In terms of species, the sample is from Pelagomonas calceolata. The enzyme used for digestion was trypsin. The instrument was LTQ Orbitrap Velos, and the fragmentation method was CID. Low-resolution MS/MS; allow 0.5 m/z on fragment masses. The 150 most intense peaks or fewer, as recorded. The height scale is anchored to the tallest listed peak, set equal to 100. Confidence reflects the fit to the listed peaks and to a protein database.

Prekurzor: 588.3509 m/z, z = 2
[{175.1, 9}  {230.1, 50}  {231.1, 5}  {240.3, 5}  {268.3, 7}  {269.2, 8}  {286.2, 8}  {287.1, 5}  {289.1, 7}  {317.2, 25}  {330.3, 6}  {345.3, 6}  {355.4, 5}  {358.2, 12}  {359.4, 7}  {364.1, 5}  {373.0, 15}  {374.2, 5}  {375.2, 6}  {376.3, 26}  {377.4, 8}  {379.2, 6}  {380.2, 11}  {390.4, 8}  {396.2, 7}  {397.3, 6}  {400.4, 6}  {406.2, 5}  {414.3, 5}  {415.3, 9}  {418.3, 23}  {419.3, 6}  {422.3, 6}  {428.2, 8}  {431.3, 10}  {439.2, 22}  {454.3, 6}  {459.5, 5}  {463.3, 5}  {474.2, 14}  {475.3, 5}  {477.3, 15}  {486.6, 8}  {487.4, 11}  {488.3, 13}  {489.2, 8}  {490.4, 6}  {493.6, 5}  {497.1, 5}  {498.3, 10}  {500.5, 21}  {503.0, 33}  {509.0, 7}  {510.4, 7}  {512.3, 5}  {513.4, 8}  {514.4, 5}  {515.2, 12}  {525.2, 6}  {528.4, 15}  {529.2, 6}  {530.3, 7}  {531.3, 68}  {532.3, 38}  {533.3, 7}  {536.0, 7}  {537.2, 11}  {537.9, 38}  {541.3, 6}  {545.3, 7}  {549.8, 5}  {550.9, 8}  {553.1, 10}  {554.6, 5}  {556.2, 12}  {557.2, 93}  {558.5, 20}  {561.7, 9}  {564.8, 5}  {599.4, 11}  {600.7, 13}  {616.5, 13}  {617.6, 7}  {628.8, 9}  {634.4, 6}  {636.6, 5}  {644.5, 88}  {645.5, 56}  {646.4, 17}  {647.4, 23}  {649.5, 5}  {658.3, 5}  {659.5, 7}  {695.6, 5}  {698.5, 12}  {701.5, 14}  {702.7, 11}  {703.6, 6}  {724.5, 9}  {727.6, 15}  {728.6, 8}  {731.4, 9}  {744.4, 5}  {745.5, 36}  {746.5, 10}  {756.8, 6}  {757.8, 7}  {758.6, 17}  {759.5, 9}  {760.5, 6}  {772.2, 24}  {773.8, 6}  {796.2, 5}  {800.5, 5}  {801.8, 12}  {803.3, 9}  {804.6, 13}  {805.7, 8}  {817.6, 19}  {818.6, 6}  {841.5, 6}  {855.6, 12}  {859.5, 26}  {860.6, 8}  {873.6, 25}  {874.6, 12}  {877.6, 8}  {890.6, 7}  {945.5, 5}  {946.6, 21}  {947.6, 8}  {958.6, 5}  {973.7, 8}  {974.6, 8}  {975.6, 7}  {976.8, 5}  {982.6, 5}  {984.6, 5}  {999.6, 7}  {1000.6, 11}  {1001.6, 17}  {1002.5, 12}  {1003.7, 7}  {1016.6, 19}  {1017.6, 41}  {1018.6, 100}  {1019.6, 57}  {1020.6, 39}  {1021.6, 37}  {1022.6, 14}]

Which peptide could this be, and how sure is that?
[+229.1629]-STLLTQQR
Confidence: secure, 99%

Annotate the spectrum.
175.1: y1
431.3: y3
532.3: y4
758.6: y6
859.5: y7
317.2: b1
418.3: b2
531.3: b3
644.5: b4
745.5: b5
873.6: b6
1001.6: b7
286.2: y2-17
414.3: y3-17
841.5: y7-18
513.4: b3-18
727.6: b5-18
855.6: b6-18
984.6: b7-17
390.4: a2
419.3: b2 isotope
533.3: y4 isotope
728.6: b5-18 isotope
746.5: b5 isotope
759.5: y6 isotope
860.6: y7 isotope
874.6: b6 isotope
1002.5: b7 isotope

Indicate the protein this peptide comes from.
Uncharacterized protein (PECAL_5P24050, A0A8J2SV68), residues 124 to 131.